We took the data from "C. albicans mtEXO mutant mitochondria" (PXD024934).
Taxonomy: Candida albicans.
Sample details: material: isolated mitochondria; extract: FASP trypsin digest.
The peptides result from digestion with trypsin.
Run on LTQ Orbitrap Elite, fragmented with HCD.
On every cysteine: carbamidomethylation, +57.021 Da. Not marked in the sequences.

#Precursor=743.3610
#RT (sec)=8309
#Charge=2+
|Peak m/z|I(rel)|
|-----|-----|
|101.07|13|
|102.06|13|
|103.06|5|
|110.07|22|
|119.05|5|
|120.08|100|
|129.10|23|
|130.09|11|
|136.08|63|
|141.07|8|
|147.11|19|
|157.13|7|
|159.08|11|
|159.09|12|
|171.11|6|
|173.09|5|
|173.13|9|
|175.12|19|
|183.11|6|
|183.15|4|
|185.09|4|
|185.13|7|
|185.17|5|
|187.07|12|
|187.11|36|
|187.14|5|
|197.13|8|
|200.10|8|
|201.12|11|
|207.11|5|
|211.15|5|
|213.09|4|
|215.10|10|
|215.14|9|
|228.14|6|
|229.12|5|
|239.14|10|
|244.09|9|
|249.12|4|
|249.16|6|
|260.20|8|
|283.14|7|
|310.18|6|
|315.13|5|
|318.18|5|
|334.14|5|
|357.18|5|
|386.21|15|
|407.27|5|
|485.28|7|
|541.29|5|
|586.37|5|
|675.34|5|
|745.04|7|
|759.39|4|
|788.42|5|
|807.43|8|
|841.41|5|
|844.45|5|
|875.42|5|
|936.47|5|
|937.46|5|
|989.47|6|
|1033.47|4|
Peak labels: 102.06 = E immonium, 120.08 = F immonium, 129.10 = y1-18, 130.09 = y1-17, 147.11 = y1, 187.11 = a2, 215.10 = b2, 260.20 = y2, 334.14 = FEG internal, 407.27 = y3, 807.43 = y7, 936.47 = y8
Possible peptides: {"DVSTFEGDLDFLK": "99%"}
Modifications: none
Calculated monoisotopic mass: 1484.7035 Da
Matched intensity: 36%
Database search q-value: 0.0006
Source protein: Glucan 1,3-beta-glucosidase BGL2 (BGL2, Q5AMT2)
Protein's organism: Candida albicans
Observed mass: 1484.707 Da